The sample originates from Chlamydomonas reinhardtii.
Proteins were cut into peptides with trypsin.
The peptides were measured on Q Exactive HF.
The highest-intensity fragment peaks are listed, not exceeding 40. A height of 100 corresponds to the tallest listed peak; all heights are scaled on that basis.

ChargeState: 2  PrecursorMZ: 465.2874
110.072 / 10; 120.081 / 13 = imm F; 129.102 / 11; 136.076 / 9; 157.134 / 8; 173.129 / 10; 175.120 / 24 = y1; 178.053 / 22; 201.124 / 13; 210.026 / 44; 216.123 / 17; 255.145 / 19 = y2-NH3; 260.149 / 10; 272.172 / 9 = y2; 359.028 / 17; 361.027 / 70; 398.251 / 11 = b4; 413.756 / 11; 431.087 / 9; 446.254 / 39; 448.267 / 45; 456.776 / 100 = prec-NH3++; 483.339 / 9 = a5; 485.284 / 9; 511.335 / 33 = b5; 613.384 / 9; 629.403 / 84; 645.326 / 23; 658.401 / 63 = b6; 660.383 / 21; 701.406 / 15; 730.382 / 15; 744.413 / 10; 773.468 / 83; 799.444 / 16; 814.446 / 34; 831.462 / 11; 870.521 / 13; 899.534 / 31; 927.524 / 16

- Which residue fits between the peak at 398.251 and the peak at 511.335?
  Measured gap 113.084 versus residue mass 113.084: a match to leucine or isoleucine (L/I).

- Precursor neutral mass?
  928.560 Da, from (m/z − 1.00728) × 2.

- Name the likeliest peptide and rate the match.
  AAVRLFPR
Match confidence: high

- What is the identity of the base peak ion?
  The ion at m/z 456.776 is prec-NH3++, corresponding to the whole peptide after loss of ammonia.